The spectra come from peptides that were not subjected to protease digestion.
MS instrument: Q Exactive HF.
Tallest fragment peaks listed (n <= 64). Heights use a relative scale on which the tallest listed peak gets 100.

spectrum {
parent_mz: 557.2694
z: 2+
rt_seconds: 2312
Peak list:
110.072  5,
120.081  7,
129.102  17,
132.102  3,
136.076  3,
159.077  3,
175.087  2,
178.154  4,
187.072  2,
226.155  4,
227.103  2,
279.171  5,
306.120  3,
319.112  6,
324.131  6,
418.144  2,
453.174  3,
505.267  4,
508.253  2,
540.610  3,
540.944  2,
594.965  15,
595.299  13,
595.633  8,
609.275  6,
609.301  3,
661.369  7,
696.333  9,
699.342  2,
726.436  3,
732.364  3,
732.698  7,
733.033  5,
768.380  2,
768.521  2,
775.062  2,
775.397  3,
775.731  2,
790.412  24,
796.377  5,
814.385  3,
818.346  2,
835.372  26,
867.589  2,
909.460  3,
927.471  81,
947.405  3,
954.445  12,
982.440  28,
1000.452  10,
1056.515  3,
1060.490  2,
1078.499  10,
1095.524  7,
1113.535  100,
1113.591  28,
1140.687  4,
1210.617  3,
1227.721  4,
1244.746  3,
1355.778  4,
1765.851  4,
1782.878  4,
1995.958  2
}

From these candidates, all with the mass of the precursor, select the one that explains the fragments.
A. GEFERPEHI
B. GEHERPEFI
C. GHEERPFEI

Which one? B, GEHERPEFI. b and y ions matched: 5 for A, 13 for B and 9 for C.

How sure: very strong
Peak labels: precursor (1113.535), y7 (927.471), b8 (982.440), b7 (835.372), y6 (790.412), a8 (954.445), y5 (661.369), immonium F (120.081), b5 (609.275), b3 (324.131), immonium H (110.072), y2 (279.171), y4 (505.267), a2 (159.077), b4 (453.174), y8 (1056.515), b3-H2O (306.120), y1 (132.102), y7-H2O (909.460), b7-NH3 (818.346), b2 (187.072)